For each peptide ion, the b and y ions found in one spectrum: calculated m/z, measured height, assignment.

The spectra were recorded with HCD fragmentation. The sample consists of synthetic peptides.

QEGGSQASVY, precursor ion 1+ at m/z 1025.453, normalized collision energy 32
mz[258.11]=50.0 b_2
mz[281.15]=10.4 y_2
mz[315.13]=27.1 b_3
mz[372.15]=27.1 b_4
mz[459.18]=100.0 b_5
mz[587.24]=35.4 b_6
mz[658.28]=41.7 b_7
mz[745.31]=39.6 b_8
mz[844.38]=27.1 b_9

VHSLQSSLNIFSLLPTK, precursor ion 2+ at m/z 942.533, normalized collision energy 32
mz[147.11]=10.0 y_1
mz[237.13]=97.0 b_2
mz[248.16]=10.0 y_2
mz[324.17]=35.0 b_3
mz[345.21]=100.0 y_3
mz[437.25]=10.0 b_4
mz[458.30]=21.0 y_4
mz[483.75]=2.0 b_9++
mz[540.30]=5.0 b_10++
mz[565.31]=15.0 b_5
mz[571.38]=3.0 y_5
mz[652.34]=6.0 b_6
mz[657.35]=2.0 b_12++
mz[658.41]=8.0 y_6
mz[739.37]=4.0 b_7
mz[805.48]=10.0 y_7
mz[852.46]=5.0 b_8
mz[893.00]=14.0 y_16++
mz[918.57]=3.0 y_8
mz[966.50]=9.0 b_9
mz[1032.61]=6.0 y_9
mz[1079.58]=12.0 b_10
mz[1145.69]=5.0 y_10
mz[1226.65]=5.0 b_11
mz[1232.72]=8.0 y_11
mz[1313.68]=3.0 b_12
mz[1319.76]=15.0 y_12
mz[1426.77]=4.0 b_13
mz[1447.82]=9.0 y_13
mz[1539.85]=8.0 b_14
mz[1560.90]=4.0 y_14
mz[1647.93]=15.0 y_15

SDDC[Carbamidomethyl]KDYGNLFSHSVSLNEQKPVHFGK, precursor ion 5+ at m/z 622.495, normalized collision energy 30
mz[147.11]=15.0 y_1
mz[203.07]=52.0 b_2
mz[204.13]=21.0 y_2
mz[318.09]=13.0 b_3
mz[342.70]=3.0 y_6++
mz[351.20]=36.0 y_3
mz[361.13]=2.0 b_6++
mz[406.74]=4.0 y_7++
mz[470.77]=3.0 y_8++
mz[478.12]=4.0 b_4
mz[488.26]=18.0 y_4
mz[569.64]=19.0 y_15+++
mz[592.31]=11.0 y_10++
mz[598.65]=17.0 y_16+++
mz[647.67]=30.0 y_17+++
mz[648.86]=3.0 y_11++
mz[684.38]=100.0 y_6
mz[692.37]=20.0 y_12++
mz[721.25]=29.0 b_6
mz[741.91]=10.0 y_13++
mz[742.39]=32.0 y_20+++
mz[785.42]=29.0 y_14++
mz[812.48]=13.0 y_7
mz[835.08]=3.0 y_22+++
mz[853.95]=18.0 y_15++
mz[877.78]=4.0 y_23+++
mz[897.47]=19.0 y_16++
mz[941.33]=6.0 b_8
mz[971.00]=11.0 y_17++
mz[1055.37]=6.0 b_9

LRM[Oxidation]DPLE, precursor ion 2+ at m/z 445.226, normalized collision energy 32
mz[148.06]=57.0 y_1
mz[261.14]=7.0 y_2
mz[266.63]=41.0 b_4++
mz[270.19]=2.0 b_2
mz[315.16]=53.0 b_5++
mz[358.20]=14.0 y_3
mz[371.70]=10.0 b_6++
mz[417.23]=5.0 b_3
mz[532.25]=85.0 b_4
mz[629.31]=100.0 b_5
mz[742.39]=44.0 b_6
mz[776.36]=2.0 y_6

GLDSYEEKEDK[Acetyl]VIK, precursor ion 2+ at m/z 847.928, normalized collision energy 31
mz[147.11]=82.0 y_1
mz[171.11]=64.0 b_2
mz[260.20]=100.0 y_2
mz[286.14]=58.0 b_3
mz[359.27]=27.0 y_3
mz[373.17]=39.0 b_4
mz[529.37]=56.0 y_4
mz[536.24]=9.0 b_5
mz[580.31]=19.0 y_9++
mz[644.40]=30.0 y_5
mz[661.85]=40.0 y_10++
mz[665.28]=9.0 b_6
mz[668.80]=28.0 b_11++
mz[705.36]=99.0 y_11++
mz[762.88]=58.0 y_12++
mz[773.44]=69.0 y_6
mz[794.32]=20.0 b_7
mz[901.54]=87.0 y_7
mz[1030.58]=87.0 y_8
mz[1051.46]=29.0 b_9
mz[1159.62]=99.0 y_9
mz[1166.48]=54.0 b_10
mz[1322.68]=51.0 y_10
mz[1336.59]=40.0 b_11
mz[1409.72]=21.0 y_11
mz[1435.66]=42.0 b_12
mz[1524.74]=28.0 y_12
mz[1548.74]=8.0 b_13

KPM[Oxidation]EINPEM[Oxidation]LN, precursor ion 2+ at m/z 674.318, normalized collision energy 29
mz[133.06]=29.0 y_1
mz[226.15]=4.0 b_2
mz[246.14]=43.0 y_2
mz[365.18]=5.0 b_6++
mz[373.19]=2.0 b_3
mz[393.18]=19.0 y_3
mz[413.71]=8.0 b_7++
mz[478.23]=30.0 b_8++
mz[502.23]=4.0 b_4
mz[551.75]=49.0 b_9++
mz[608.29]=9.0 b_10++
mz[615.32]=17.0 b_5
mz[619.28]=25.0 y_5
mz[729.36]=100.0 b_6
mz[733.32]=4.0 y_6
mz[826.41]=2.0 b_7
mz[955.46]=33.0 b_8
mz[1102.49]=31.0 b_9
mz[1215.57]=3.0 b_10

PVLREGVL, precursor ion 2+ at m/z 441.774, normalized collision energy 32
mz[132.10]=19.0 y_1
mz[197.13]=15.0 b_2
mz[231.17]=2.0 y_2
mz[298.18]=1.0 b_5++
mz[326.69]=11.0 b_6++
mz[376.23]=3.0 b_7++
mz[466.31]=3.0 b_4
mz[573.34]=19.0 y_5
mz[595.36]=1.0 b_5
mz[652.38]=28.0 b_6
mz[686.42]=100.0 y_6
mz[751.45]=18.0 b_7
mz[785.49]=70.0 y_7